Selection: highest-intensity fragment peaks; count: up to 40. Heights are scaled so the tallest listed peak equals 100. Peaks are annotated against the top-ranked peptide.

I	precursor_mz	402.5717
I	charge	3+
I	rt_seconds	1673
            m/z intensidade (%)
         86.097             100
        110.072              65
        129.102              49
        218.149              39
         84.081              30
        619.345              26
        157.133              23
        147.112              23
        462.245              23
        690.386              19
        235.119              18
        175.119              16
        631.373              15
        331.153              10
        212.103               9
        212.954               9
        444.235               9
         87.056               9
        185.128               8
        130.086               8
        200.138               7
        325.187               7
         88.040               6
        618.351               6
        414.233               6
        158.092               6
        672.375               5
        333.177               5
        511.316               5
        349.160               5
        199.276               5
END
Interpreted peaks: 147.112: y1 +K; 218.149: y2 +A; 333.177: y3 +D; 631.373: y6 +AVK; 235.119: b2 +HP; 349.160: b3 +N; 462.245: b4 +I; 129.102: y1-H2O; 130.086: y1-NH3; 200.138: y2-H2O; 331.153: b3-H2O; 444.235: b4-H2O; 157.133: internal LA-CO; 185.128: internal LA; 212.103: internal PN; 325.187: internal PNI; 414.233: internal AVKD; 84.081: imm(K-NH3); 86.097: imm(L/I); 87.056: imm(N); 88.040: imm(D); 110.072: imm(H)
Sequence: HPNILAVKDAK [confident]
Precursor mass error: +0.4 ppm | Bond coverage: 7 of 10 | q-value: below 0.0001 | Neutral mass: 1204.693 Da

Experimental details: Species: Microbacterium sp. Sample details: strain: Viu2A. Digestion: trypsin. Run on Q Exactive HF.